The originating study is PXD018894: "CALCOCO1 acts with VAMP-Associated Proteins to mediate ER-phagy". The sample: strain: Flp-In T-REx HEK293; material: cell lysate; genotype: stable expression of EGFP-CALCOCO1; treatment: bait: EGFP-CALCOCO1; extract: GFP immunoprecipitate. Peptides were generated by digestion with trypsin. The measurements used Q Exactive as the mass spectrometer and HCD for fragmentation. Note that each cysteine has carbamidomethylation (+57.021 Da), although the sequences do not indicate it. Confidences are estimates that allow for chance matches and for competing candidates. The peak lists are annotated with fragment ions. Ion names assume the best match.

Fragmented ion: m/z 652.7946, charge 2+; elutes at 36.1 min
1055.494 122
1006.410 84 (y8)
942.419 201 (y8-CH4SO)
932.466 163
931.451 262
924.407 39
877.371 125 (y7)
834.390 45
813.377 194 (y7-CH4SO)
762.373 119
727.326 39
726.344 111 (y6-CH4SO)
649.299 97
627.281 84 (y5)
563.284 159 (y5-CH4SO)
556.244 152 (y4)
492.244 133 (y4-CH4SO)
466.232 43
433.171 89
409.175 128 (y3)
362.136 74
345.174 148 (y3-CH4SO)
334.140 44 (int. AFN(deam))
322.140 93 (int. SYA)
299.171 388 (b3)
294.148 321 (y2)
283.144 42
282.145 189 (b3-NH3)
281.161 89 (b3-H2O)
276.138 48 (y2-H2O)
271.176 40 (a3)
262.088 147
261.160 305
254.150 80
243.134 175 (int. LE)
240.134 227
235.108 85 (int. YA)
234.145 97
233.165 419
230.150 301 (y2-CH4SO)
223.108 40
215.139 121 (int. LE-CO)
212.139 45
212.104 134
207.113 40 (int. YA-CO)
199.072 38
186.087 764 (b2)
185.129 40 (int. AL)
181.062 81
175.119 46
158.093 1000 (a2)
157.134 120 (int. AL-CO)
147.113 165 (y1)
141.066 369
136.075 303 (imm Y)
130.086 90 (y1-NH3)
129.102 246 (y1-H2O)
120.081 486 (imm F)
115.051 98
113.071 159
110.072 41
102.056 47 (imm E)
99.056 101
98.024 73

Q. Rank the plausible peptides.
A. NALESYAFN(deam)M(ox)K, 99%

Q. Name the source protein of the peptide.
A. Heat shock 70 kDa protein 1-like (HSPA1L, P34931), residues 542 to 552 (shared; other genes: 1).

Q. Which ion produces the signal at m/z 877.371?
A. The peak at m/z 877.371 is the ion y7, which here means the last 7 residues (SYAFNMK), charge 1+.

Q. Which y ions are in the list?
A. y1, y2, y3, y4, y5, y7 and y8.